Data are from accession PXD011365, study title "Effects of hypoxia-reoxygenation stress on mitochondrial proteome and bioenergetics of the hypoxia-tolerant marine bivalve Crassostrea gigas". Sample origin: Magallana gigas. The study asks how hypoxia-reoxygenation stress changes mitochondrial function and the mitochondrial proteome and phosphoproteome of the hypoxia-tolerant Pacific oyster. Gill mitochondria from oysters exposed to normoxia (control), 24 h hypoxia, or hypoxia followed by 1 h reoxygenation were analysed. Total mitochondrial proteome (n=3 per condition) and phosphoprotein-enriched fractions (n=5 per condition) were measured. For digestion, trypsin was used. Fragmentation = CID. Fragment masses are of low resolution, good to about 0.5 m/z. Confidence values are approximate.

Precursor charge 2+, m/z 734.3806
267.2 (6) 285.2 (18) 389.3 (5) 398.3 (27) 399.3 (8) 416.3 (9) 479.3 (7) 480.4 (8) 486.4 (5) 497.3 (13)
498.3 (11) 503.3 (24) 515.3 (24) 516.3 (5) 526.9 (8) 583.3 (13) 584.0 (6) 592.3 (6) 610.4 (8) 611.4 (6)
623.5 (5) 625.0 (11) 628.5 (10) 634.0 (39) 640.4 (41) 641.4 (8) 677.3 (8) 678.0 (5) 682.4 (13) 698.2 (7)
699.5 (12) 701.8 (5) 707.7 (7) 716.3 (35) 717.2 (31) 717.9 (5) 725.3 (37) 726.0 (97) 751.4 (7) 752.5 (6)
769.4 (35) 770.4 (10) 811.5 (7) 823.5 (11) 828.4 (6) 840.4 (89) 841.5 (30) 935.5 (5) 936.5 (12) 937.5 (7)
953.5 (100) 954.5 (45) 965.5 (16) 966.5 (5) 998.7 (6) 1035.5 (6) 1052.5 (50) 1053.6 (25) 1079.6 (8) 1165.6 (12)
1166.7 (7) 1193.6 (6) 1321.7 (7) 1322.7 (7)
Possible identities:
1. NSTLVIAEHNNQK: almost certain
Mods: none
Monoisotopic mass: 1466.7478 Da
Mass error: -0.8 ppm
Explained intensity: 76%
Backbone bonds with an ion: 12 of 12
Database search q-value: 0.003
Protein: Electron transfer flavoprotein subunit alpha (A0A8W8HS69)
Residues: 22-34
Observed mass: 1466.747 Da
Cleavage: one end was not made by the enzyme
Explained peaks: b3-H2O at 285.2; y3 at 389.3; b4-H2O at 398.3; b4 at 416.3; y4-NH3 at 486.4; b5-H2O at 497.3; y4 at 503.3; b5 at 515.3; b5+i at 516.3; y9(2+) at 526.9; y10(2+) at 583.3; b6-H2O at 610.4; y5-NH3 at 623.5; y11-H2O(2+) at 625.0; b6 at 628.5; y11(2+) at 634.0; y5 at 640.4; y5+i at 641.4; y12(2+) at 677.3; b7-NH3 at 682.4; b7 at 699.5; parent-H2O(2+) at 725.3; y6-H2O at 751.4; y6 at 769.4; y6+i at 770.4; b8-NH3 at 811.5; y7-NH3 at 823.5; b8 at 828.4; y7 at 840.4; y7+i at 841.5; y8-H2O at 935.5; y8-NH3 at 936.5; y8 at 953.5; y8+i at 954.5; b9 at 965.5; b9+i at 966.5; y9-NH3 at 1035.5; y9 at 1052.5; y9+i at 1053.6; b10 at 1079.6; y10 at 1165.6; y10+i at 1166.7; b11 at 1193.6; b12 at 1321.7; b12+i at 1322.7